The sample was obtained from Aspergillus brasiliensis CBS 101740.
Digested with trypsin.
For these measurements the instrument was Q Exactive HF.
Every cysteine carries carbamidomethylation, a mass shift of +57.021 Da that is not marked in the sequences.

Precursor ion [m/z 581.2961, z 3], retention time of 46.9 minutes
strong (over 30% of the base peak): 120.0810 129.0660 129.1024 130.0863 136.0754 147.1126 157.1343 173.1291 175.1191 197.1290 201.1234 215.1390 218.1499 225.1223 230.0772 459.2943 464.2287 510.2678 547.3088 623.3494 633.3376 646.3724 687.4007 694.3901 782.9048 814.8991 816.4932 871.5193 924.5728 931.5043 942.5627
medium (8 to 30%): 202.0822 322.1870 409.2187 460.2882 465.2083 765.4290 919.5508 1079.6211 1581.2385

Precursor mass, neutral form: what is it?
By the relation M = (m/z − 1.00728) × 3, M is 1740.866 Da.

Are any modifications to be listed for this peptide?
Yes. Present: oxidation on M3.

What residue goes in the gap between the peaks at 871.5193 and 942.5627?
The observed gap, 71.0434, agrees with the residue mass of alanine (A), 71.0371.

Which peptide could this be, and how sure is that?
ISM[Oxidation]EDAHAAILDLQAK
Confidence in the match: 0.99

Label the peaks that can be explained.
129.1024: y1-18 | 130.0863: y1-17 | 147.1126: y1 | 173.1291: a2 | 201.1234: b2 | 218.1499: y2 | 459.2943: y4 | 687.4007: y6 | 782.9048: y15-64(2+) | 814.8991: y15(2+) | 871.5193: y8 | 942.5627: y9 | 1079.6211: y10

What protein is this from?
Protein phosphatase 2C homolog 2 (ASPBRDRAFT_29204, A0A1L9UQQ7), residues 6 to 21.

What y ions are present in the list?
y1, y2, y4, y6, y8, y9, y10 and y15.